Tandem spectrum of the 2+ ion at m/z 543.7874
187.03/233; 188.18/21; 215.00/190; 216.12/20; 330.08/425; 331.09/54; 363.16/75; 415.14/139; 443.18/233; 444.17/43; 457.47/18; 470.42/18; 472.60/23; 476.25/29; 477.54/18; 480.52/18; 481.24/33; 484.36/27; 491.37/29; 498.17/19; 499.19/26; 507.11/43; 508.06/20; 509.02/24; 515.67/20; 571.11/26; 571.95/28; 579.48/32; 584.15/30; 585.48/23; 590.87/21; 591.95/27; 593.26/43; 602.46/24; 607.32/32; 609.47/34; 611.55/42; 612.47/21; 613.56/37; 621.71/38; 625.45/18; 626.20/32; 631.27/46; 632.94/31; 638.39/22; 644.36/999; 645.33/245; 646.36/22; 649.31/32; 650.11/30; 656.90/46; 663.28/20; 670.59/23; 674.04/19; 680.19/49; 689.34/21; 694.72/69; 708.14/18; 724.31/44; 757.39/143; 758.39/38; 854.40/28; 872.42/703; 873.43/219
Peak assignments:
y_3 +SEK 363.16
y_4 +L 476.25
y_6 +PA 644.36
y_7 +L 757.39
y_8 +D 872.42
b_2 +DV 215.00
b_3 +D 330.08
b_4 +L 443.18
b_7 +PAL 724.31
y_8-H2O 854.40
b_6-H2O 593.26
a_2 187.03
a_4 415.14
b_4 M+1 444.17
y_6 M+1 645.33
y_7 M+1 758.39
y_8 M+1 873.43
Call: DVDLPALSEK [99%]
Mods: none
Chemical formula: C47H79N11O18
Precursor mass error: -0.2 ppm
Intensity explained: 74%
Cleavages seen: 5 of 9
Measured neutral mass: 1085.560 Da
Residues whose order the peaks leave open: D1-V2, P5-A6, S8-K10

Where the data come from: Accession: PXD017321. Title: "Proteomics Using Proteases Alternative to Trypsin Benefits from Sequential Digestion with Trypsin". The sample under study is from Schizosaccharomyces pombe OY26. Conditions of this sample: strain: oy26; material: whole cell lysate; extract: in-gel digest with AspN. Proteins were proteolysed with Asp-N. The mass spectrometer used was LTQ Orbitrap Elite, with CID as the fragmentation method. Fragment tolerance: 0.5 m/z.